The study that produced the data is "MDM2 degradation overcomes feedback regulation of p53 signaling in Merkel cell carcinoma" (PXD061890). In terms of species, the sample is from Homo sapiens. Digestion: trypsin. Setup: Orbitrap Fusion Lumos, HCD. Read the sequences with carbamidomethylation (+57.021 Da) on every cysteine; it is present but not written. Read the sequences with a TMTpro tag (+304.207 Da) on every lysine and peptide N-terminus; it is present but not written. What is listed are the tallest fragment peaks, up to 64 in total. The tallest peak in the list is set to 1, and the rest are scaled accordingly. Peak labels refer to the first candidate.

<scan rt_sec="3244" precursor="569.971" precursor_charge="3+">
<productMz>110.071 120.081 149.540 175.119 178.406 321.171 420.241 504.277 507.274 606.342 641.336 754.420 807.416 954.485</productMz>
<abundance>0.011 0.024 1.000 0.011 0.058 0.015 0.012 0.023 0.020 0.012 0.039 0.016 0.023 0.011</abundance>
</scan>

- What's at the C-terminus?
  R = arginine.

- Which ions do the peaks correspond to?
  175.119: y1, 504.277: y4, 641.336: y5, 321.171: y5^2, 754.420: y6, 420.241: b1, 507.274: b2, 606.342: b3, 807.416: b5, 954.485: b6, 110.071: immonium H, 120.081: immonium F

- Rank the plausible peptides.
  N[+0.9840]SVSNFLHSLER
Confidence: 99%

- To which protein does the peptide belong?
  Acetyl-CoA carboxylase 1 (ACACA, Q13085), residues 646 to 657.

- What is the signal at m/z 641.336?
  m/z 641.336 is labelled y5, which refers to the last 5 residues (HSLER), charge 1+.